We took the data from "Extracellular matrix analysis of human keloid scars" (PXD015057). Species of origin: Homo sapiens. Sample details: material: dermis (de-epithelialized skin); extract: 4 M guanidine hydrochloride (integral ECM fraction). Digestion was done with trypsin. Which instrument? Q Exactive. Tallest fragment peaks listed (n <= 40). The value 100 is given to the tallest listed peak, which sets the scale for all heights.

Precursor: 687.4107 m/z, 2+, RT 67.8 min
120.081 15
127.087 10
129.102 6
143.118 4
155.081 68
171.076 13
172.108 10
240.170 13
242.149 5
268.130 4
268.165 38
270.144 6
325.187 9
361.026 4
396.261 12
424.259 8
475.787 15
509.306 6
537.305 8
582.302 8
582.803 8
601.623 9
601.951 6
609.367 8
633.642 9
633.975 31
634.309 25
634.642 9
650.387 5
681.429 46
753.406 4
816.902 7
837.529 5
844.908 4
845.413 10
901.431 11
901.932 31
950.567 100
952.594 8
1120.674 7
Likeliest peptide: GVPGLP[Oxidation]GVPGLLGPK (40%)
Neutral mass: 1372.807 Da
Ions assigned: y7 (681.429); y9 +GV (837.529); y10 +P[Oxidation] (950.567); y10²⁺ (475.787); y12 +GL (1120.674); y13²⁺ +P (609.367); b5 (424.259); b6 +P[Oxidation] (537.305); y4-H2O (396.261); y14-NH3²⁺ (650.387); a2 (129.102); a6 (509.306); internal-PGL (268.165); internal-P[Oxidation]GV (270.144)